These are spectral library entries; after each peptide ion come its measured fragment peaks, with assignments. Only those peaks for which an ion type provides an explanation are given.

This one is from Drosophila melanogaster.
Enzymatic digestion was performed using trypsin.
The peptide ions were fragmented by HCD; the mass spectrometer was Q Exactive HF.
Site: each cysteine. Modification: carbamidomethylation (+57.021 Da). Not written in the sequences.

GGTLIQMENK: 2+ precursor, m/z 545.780
84.045[14] imm. E-H2O
84.081[25] imm. K-NH3
86.097[100] imm. L/I
87.056[4] a2
101.072[9] imm. Q
102.056[7] imm. E
104.054[4] imm. M
129.102[41] y1-H2O
130.086[12] y1-NH3
147.113[20] y1
187.145[10] int. TL-CO
197.129[4] int. TL-H2O
198.088[18] b3-H2O
215.139[10] int. TL
216.098[24] b3
242.150[8] int. IQ
244.128[5] y2-NH3
261.156[23] y2
301.187[4] a4
311.171[21] b4-H2O
329.182[8] b4
372.187[8] y3-H2O
390.198[8] y3
424.257[4] b5-H2O
521.240[21] y4
631.291[13] y5-H2O
632.270[22] y5-NH3
649.298[24] y5
762.383[37] y6
Posterior probability: 99%

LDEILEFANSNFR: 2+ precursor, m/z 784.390
120.081[100] imm. F
175.119[34] y1
199.179[22] int. IL-CO
201.124[34] a2
215.138[19] int. EI-CO
227.176[37] int. IL
229.119[80] b2
243.133[25] int. EI
245.075[29] int. DE
358.160[90] b3
443.250[9] a4
471.243[21] b4
523.259[7] y4
637.303[25] y5
708.348[37] y6
855.408[72] y7
966.442[7] y8-H2O
984.452[81] y8
1080.517[9] y9-NH3
1097.541[89] y9
1210.620[21] y10
Posterior probability: 99%